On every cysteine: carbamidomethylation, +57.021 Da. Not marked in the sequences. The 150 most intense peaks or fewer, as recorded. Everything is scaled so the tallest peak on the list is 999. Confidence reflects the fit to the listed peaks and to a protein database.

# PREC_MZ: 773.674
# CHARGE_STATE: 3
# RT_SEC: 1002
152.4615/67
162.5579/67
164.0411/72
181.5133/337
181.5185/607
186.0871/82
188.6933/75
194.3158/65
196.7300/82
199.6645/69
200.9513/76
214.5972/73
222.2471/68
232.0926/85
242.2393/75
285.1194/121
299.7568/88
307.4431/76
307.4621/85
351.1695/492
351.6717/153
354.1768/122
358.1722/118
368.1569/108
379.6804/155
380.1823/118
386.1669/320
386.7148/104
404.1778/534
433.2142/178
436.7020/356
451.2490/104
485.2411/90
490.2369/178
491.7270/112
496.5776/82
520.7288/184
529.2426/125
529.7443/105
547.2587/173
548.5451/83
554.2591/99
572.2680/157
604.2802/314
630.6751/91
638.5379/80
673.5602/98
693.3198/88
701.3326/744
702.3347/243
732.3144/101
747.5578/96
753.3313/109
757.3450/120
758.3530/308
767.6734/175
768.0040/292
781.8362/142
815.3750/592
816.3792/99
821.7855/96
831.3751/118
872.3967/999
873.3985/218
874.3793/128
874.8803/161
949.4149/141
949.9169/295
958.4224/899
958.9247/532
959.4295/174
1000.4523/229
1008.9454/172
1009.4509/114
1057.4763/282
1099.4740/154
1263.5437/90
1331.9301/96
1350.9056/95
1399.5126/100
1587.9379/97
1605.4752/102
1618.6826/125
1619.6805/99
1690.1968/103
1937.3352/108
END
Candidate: SGSATPAGGAGGGGGGYGQGGGPGGGGGSGR (0.99)
Modifications: none
Molecular formula: C90H139N35O38
Monoisotopic mass: 2318.0020 Da
Share of listed intensity explained: 73%
Bonds covered: 17 of 30
Peaks accounted for: 186.0871 is internal GQ, 232.0926 is b3, 285.1194 is b4-18, 351.1695 is y9^2, 351.6717 is y9^2+i, 354.1768 is internal PAGGA, 379.6804 is y10^2, 380.1823 is y10^2+i, 386.1669 is b5-18, 404.1778 is b5, 433.2142 is y5, 436.7020 is y12^2, 490.2369 is y6, 491.7270 is y13-18^2, 520.7288 is y14-17^2, 529.2426 is y14^2, 529.7443 is y14^2+i, 547.2587 is y7, 554.2591 is b7-18, 572.2680 is b7, 604.2802 is y8, 701.3326 is y9, 702.3347 is y9+i, 753.3313 is y20^2, 757.3450 is b10, 758.3530 is y10, 767.6734 is parent-18^3, 768.0040 is parent-17^3, 781.8362 is y21^2, 815.3750 is y11, 816.3792 is y11+i, 872.3967 is y12, 873.3985 is y12+i, 874.3793 is y24^2, 874.8803 is y24^2+i, 949.4149 is y26-18^2, 949.9169 is y26-17^2, 958.4224 is y26^2, 958.9247 is y26^2+i, 959.4295 is y26^2+2i, 1000.4523 is y13, 1008.9454 is y27^2, 1009.4509 is y27^2+i, 1057.4763 is y14, 1099.4740 is b16, 1618.6826 is b22, 1619.6805 is b22+i

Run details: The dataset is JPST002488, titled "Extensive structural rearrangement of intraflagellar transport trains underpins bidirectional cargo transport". Organism: Chlamydomonas reinhardtii. Sample details: strain: CC-4422 (dhc1b-3, mt+); genotype: dhc1b-3 temperature-sensitive dynein-2 heavy chain mutant; material: cilia; treatment: 34 °C for 10 hours, in situ DSSO cross-linking; medium: Tris-acetate-phosphate (TAP); extract: DSSO cross-linked peptides, size exclusion chromatography fraction; fraction: SEC C4. Protease used: trypsin. Spectrometer: Orbitrap Eclipse.